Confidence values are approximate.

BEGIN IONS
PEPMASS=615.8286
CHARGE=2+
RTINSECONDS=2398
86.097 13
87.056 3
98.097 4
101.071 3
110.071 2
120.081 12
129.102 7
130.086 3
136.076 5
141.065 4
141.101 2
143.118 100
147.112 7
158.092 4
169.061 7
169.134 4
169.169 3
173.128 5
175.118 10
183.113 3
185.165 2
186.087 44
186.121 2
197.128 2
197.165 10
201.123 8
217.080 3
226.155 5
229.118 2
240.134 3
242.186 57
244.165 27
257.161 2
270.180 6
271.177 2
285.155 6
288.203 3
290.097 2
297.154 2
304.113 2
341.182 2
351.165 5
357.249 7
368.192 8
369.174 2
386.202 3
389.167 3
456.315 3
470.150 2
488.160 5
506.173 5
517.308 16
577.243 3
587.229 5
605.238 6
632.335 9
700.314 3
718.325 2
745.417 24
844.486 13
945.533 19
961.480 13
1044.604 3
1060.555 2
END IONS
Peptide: [Carbamidomethyl]-LVSESSDVLPK (0.90)
PTMs: carbamidomethylation on the N-terminus; Chemical formula: C53H91N13O20; Theoretical neutral mass: 1229.6503 Da; Mass error: -6.2 ppm; Matched intensity: 47%; Neutral mass: 1229.643 Da; Order taken from the database: S3-D7
Fragment ions: 147.112 y1+; 244.165 y2+; 357.249 y3+; 456.315 y4+; 961.480 y9+; 1060.555 y10+; 270.180 b2+; 129.102 y1-H2O+; 130.086 y1-NH3+; 226.155 y2-H2O+; 143.118 a1+; 242.186 a2+; 217.080 int SE; 290.097 int SSD; 304.113 int SES; 389.167 int SSDV; 86.097 L/I immonium

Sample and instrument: Biological source: Homo sapiens. Experimental condition: strain: RT-112; material: cultured cells; genotype: HDAC5 overexpression (lentiviral); health: urothelial carcinoma; medium: DMEM GlutaMAX with 10% fetal calf serum. The enzyme used for digestion was trypsin. MS2 spectra: HCD, acquired on Q Exactive.